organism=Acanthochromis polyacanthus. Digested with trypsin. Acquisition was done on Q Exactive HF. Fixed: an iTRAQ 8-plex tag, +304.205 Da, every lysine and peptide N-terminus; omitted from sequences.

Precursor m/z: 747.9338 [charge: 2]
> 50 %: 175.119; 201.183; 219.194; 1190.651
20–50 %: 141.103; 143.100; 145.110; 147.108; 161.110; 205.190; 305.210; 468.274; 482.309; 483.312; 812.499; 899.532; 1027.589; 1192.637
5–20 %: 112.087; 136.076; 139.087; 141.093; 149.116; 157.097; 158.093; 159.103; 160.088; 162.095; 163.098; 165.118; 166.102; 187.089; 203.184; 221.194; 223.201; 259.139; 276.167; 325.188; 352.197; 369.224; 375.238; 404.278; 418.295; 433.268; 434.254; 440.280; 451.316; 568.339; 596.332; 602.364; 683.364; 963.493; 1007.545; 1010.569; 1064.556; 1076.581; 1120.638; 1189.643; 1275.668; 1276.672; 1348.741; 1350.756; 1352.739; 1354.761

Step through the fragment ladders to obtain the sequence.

The precursor at m/z 747.9338, charge 2+, has a neutral mass of 1493.853 Da.

Series: y; read from: C-terminus; start: water plus a proton (19.018):
y1 175.119: +156.101 = R
y2 276.167: +101.048 = T
y3 375.238: +99.071 = V
y5 602.364: +227.126 = tentatively A + R, or L/I + N, or Q + V, order unknown
y7 812.499: +210.135 = tentatively L/I + P, order unknown
y8 899.532: +87.033 = S
y9 1027.589: +128.057 = Q
The whole peptide (MH+) lies 467.27 above the last y ion, matching Y with the terminal +304.21

b-ion series, N-terminus onward, starting at 1.007 (a proton):
b1 468.274: +467.267 = Y with the terminal +304.21
b2 596.332: +128.058 = Q
b3 683.364: +87.032 = S
b ion 1007.545: +324.181 = a gap of unknown composition
b ion 1120.638: +113.093 = L/I
Beyond the last b ion, up to the whole peptide (MH+, less water): 356.21 = a gap of unknown composition

From b 1007.545, y 602.364 and the neutral mass: 114.04 = N

Combined: YQS{210.135}NLVTR. These steps give only the mass of each gap. Read L as L or I.

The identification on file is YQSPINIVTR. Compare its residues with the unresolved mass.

- PI: calculated 210.137, observed 210.135
Peptide mass: 1493.851 Da (calculated).

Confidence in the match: high, 99%
Ions assigned:
y(1) 175.12
y(2) 276.17
y(3) 375.24
y(5) 602.36
y(7) 812.50
y(8) 899.53
y(9) 1027.59
b(1) 468.27
b(2) 596.33
b(3) 683.36
b(6) 1007.55
b(7) 1120.64
y(1)-NH3 158.09
y(2)-NH3 259.14
y(9)-NH3 1010.57
a(1) 440.28
a(2) 568.34
internal PIN 325.19
imm(R-NH3) 112.09
imm(Y) 136.08
cleaved tag 305.21